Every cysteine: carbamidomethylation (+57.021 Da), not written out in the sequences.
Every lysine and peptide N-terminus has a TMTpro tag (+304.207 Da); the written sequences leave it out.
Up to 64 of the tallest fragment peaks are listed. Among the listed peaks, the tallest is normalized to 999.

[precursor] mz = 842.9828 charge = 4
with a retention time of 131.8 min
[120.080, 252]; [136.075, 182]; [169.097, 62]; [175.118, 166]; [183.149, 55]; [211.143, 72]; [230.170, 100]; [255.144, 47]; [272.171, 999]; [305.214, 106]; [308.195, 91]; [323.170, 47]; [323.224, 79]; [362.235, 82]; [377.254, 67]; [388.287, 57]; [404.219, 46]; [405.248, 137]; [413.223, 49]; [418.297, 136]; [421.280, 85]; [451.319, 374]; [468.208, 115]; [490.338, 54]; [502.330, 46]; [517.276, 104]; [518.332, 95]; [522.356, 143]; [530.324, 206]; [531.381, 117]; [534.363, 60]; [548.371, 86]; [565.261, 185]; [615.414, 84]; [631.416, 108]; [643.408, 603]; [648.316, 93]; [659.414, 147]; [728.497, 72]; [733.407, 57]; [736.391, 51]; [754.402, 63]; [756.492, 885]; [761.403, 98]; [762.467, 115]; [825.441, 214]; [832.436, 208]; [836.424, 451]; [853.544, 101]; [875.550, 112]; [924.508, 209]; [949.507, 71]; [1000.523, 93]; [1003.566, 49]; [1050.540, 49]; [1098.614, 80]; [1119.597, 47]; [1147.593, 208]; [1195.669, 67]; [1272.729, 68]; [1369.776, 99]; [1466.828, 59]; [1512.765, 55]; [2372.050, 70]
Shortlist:
  GPALLPPPPQMLAPAFPPPLLLPPPTGDPR 0.90
Mods: only the fixed ones
Chemical formula: C155[13C]7H255N35[15N]2O38S
Calculated mass: 3367.9055 Da
Intensity explained: 63%
Protein match: Papillary Renal Cell carcinoma (Translocation-associated) (Prcc, Q9EQC8)
Location: 49-78
Protein's organism: Mus musculus
Annotation: immonium F 120.08 | internal PA 169.10 | y1 175.12 | internal LP-CO 183.15 | internal LP 211.14 | y2-NH3 255.14 | y2 272.17 | tag ion 305.21 | internal LPP 308.20 | internal PPQ 323.17 | b1 362.24 | internal LPPP 405.25 | internal MLAP 413.22 | internal LLPP 421.28 | internal PPTGD 468.21 | a3 502.33 | internal PPPPQ 517.28 | internal PPPLL 518.33 | b3 530.32 | internal PPLLL 534.36 | internal PPPTGD 565.26 | a4 615.41 | internal PPPLLL 631.42 | b4 643.41 | internal PPPPQM 648.32 | a5 728.50 | b5 756.49 | y8 836.42 | b6 853.54 | y9 949.51 | y12 1272.73 | y13 1369.78 | y14 1466.83

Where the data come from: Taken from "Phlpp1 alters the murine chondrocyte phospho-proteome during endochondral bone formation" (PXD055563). Sample: Mus musculus. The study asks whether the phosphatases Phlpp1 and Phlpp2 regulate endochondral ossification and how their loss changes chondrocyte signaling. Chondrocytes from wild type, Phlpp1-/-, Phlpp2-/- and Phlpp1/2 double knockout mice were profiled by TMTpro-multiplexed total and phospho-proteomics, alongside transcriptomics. Enzyme: trypsin. Spectra from Orbitrap Fusion Lumos.